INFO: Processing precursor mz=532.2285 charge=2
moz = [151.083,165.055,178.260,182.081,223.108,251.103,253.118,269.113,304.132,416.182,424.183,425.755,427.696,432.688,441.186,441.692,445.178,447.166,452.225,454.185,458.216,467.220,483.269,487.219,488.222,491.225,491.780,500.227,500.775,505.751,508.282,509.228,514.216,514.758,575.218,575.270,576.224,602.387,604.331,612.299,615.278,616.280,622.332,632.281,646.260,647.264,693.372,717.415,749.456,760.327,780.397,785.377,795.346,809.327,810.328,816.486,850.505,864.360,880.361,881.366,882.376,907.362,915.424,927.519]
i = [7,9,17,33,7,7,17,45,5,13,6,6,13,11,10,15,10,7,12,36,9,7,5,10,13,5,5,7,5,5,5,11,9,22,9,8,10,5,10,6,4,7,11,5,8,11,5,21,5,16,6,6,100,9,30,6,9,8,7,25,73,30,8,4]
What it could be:
1. GVM(ox)DRGYSY (secure)
Modifications: oxidation on M3; Formula: C45H66N12O16S; Monoisotopic mass: 1062.4440 Da; Protein match: Proteasome subunit beta type-5 (PSMB5, P28074); Position in protein: 196-204; Organism: Homo sapiens; Neutral mass: 1062.442 Da; Order not shown by the fragments: G1-V2, D4-G6
Identified fragments: y1 (182.08), y2 (269.11), y6 (760.33), y7 (907.36), y7++ (454.19), b3 (304.13), b6 (632.28), b7 (795.35), b8 (882.38), b8++ (441.69), y2-H2O (251.10), y7-H2O++ (445.18), b8-H2O (864.36), b8-H2O++ (432.69), p-CH4SO++ (500.23)
Apparently also in the isolation window: GM(ox)NQQAYAY, charge 2, m/z 531.22; its peaks: y2 (253.12), y3 (416.18), b4 (447.17), y4 (487.22), y5 (615.28), b6 (646.26), b7 (809.33), b8 (880.36)

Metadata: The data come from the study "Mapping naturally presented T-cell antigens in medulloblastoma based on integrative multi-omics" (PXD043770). The sample material stems from Homo sapiens. Recorded for this sample: material: brain tumor tissue; clinical group: medulloblastoma; extract: HLA class I immunoprecipitation (W6/32). Sample preparation did not include digestion with a protease. These are CID spectra acquired on Orbitrap Fusion Lumos.